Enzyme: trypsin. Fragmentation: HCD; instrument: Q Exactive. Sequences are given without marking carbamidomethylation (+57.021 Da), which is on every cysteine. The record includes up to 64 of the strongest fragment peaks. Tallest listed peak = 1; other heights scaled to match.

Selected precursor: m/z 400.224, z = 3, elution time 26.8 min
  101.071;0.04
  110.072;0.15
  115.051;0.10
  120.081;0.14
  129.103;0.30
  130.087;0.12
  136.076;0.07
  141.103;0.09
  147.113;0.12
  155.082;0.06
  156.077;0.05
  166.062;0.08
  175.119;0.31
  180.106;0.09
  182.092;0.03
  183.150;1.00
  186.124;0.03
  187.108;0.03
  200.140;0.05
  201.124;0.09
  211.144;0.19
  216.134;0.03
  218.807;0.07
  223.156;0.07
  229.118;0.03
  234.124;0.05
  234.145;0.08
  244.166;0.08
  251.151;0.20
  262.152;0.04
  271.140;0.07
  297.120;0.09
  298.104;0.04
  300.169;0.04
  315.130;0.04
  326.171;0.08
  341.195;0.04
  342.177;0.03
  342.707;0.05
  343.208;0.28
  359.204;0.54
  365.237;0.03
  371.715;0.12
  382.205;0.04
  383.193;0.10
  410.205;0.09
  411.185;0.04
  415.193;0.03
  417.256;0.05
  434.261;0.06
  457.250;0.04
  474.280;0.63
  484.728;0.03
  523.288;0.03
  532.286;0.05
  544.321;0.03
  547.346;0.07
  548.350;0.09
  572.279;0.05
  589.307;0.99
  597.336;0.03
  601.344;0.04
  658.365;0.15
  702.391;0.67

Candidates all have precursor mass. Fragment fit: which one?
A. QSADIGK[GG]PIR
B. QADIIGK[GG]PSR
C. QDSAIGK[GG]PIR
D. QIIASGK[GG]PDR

Choice B, QADIIGK[GG]PSR.

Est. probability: 99%
Labelled peaks:
101.07 a1
175.12 y1
180.11 y3++
182.09 b2-H2O
262.15 y2
297.12 b3-H2O
298.10 b3-NH3
315.13 b3
341.20 y3-H2O
342.18 y3-NH3
359.20 y3
410.21 b4-H2O
411.19 b4-NH3
434.26 y7-NH3++
523.29 b5-H2O
601.34 y4
658.37 y5